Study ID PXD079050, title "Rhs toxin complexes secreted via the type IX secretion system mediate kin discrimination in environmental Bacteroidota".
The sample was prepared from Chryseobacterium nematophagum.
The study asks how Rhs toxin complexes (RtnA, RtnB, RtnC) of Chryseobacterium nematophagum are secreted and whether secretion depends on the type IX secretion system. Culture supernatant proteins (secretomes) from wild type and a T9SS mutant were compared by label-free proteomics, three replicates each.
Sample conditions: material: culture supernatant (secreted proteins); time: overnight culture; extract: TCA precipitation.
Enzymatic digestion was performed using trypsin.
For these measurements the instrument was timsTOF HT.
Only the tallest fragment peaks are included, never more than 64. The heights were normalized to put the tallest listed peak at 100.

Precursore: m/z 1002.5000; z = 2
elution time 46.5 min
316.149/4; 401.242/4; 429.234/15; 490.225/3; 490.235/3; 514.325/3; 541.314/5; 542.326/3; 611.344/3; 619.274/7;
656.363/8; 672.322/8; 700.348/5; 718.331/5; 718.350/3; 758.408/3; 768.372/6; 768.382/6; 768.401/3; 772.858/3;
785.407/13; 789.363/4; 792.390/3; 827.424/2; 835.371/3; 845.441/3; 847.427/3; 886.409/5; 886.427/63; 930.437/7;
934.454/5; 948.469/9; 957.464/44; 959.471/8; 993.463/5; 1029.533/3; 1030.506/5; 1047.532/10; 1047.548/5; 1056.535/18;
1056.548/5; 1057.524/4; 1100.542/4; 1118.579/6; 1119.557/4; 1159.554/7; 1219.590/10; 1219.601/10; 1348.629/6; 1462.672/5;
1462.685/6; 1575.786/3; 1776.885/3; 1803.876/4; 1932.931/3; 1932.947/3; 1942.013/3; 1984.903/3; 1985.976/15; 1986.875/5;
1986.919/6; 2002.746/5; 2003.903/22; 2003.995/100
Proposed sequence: ISDILNEYVAPAVENDGGK - 99%
Modifications: none | Formula: C87H138N22O32 | Theoretical neutral mass: 2002.9848 Da | Precursor error: +0.3 ppm | Matched intensity: 65% | Cleavages seen: 13 of 18 | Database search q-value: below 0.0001 | Source protein: NifU family protein (D1631_16100, A0A3M7L5M2) | Protein positions: 219-237 | Protein's organism: Chryseobacterium nematophagum | Neutral mass: 2002.985 Da
Annotation: 316.149 (b3), 401.242 (a4), 429.234 (b4), 490.225 (y5), 514.325 (a5), 542.326 (b5), 619.274 (y6), 656.363 (b6), 718.331 (y7), 768.382 (b7-NH3), 785.407 (b7), 789.363 (y8), 886.427 (y9), 948.469 (b8), 957.464 (y10), 1029.533 (b9-H2O), 1030.506 (b9-NH3), 1047.532 (b9), 1056.535 (y11), 1118.579 (b10), 1219.601 (y12), 1348.629 (y13), 1462.685 (y14), 1575.786 (y15), 1803.876 (y17), 2003.995 (parent)